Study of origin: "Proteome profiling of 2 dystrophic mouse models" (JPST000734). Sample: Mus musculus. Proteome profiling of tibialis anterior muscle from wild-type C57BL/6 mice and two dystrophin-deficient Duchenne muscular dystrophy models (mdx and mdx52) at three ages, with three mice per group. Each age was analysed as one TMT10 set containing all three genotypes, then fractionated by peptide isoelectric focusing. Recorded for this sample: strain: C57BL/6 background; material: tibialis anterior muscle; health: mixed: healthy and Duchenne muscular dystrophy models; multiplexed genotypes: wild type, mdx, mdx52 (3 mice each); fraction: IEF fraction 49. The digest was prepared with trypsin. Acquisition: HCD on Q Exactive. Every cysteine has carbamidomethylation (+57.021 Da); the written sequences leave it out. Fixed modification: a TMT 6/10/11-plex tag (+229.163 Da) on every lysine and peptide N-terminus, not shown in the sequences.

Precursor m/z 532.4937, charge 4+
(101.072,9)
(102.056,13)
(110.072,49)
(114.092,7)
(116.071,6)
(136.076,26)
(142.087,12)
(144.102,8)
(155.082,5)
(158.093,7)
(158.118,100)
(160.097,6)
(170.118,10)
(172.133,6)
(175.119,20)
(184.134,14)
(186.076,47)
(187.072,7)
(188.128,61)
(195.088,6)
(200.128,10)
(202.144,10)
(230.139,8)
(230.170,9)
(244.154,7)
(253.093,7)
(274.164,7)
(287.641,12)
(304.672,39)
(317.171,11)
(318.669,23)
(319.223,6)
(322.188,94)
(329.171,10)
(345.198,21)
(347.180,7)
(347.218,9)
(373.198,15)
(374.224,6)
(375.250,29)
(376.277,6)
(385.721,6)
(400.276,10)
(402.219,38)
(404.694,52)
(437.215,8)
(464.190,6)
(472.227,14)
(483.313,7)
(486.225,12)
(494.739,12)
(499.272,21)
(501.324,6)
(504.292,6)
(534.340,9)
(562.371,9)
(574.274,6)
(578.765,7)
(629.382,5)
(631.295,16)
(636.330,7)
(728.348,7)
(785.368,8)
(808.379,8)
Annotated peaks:
322.19  y2
404.69  b6^2
110.07  Imm-H
402.22  b2
136.08  Imm-Y
318.67  b4^2
345.20  b1
499.27  b3
175.12  y1
631.30  y5
102.06  Imm-E
486.23  b7^2
287.64  y4^2
230.17  intact tag
101.07  Imm-Q
437.22  y3
785.37  y7
808.38  b6
347.18  b5^2
578.77  b9^2
187.07  internal GE
728.35  y6
158.09  y1-NH3
253.09  internal HD
636.33  b4
574.27  y4
374.22  a2
195.09  internal HG
155.08  internal GP
Putative IDs: {"DGPHGDYQGGEGPGHDFR": "near certain"}
PTMs: only the fixed ones; Theoretical neutral mass: 2125.9405 Da; Matched intensity: 49%; Cleavages seen: 15 of 17; Neutral mass: 2125.946 Da; Order not fixed by the main ion series: Q8-G9, G10-E11